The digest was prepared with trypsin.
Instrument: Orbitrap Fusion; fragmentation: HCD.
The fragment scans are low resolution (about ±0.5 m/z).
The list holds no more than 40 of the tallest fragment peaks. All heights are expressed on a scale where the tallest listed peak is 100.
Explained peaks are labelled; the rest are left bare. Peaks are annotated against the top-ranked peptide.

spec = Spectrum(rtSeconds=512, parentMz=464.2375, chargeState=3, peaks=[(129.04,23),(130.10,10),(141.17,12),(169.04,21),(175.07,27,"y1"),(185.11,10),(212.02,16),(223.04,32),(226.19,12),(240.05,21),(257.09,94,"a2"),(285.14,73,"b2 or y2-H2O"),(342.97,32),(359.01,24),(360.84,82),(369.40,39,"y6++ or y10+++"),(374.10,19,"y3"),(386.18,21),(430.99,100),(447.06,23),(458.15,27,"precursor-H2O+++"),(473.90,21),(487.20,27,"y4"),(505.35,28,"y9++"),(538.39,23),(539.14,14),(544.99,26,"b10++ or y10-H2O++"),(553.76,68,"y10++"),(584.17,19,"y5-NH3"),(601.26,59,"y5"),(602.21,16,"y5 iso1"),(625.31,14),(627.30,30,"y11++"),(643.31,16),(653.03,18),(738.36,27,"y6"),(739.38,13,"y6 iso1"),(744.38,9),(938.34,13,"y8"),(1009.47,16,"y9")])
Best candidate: HFPAAEHNLAQR
Reliability: 99%
Next best: none
Chemical formula: C61H91N21O17
Monoisotopic mass: 1389.6902 Da
Matched intensity: 53%
Bonds covered: 9 of 11
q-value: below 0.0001